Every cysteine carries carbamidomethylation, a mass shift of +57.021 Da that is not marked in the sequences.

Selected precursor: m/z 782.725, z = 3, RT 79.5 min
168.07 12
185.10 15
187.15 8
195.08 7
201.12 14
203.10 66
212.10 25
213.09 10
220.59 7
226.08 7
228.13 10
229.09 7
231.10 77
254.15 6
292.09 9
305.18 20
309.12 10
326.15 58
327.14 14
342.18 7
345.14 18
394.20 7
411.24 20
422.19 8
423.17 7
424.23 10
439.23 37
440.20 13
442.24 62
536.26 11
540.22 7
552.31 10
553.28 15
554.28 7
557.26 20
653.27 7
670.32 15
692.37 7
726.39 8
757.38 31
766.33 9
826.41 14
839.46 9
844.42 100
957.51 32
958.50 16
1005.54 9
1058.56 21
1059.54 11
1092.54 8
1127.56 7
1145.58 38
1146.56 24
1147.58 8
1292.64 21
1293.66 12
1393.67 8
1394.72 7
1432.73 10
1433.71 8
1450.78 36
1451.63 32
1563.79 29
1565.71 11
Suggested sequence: TENPNNILGTFSTISSIDHGTK
Certainty: 0.99
Modified residues: none | Elemental formula: C100H160N28O37 | Calculated monoisotopic mass: 2345.1499 Da | Intensity explained: 65% | Cleavages seen: 13 of 21 | Protein match: Glycerol uptake facilitator protein (SP_1491, A0A0H2UQR5) | Location: 116-137
Peak assignments: internal IS (201.12) | a2 (203.10) | internal NP (212.10) | b2-H2O (213.09) | internal NI (228.13) | b2 (231.10) | y3 (305.18) | internal NPN (326.15) | internal NNI (342.18) | b3 (345.14) | y4-H2O (424.23) | internal PNNI (439.23) | y4 (442.24) | internal PNNIL (552.31) | y5 (557.26) | y7 (757.38) | b7-NH3 (766.33) | y8-H2O (826.41) | y8 (844.42) | y9 (957.51) | y10 (1058.56) | y11-H2O (1127.56) | y11 (1145.58) | y12 (1292.64) | y13 (1393.67) | y14-H2O (1432.73) | y14-NH3 (1433.71) | y15 (1563.79)

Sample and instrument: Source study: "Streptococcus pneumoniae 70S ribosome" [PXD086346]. Source organism: Streptococcus pneumoniae TIGR4. Sample conditions: strain: TIGR4; material: purified 70S ribosome; genotype: wild type; extract: in-gel trypsin digest, three gel slices. Proteins were cut into peptides with trypsin. Spectra from Q Exactive HF.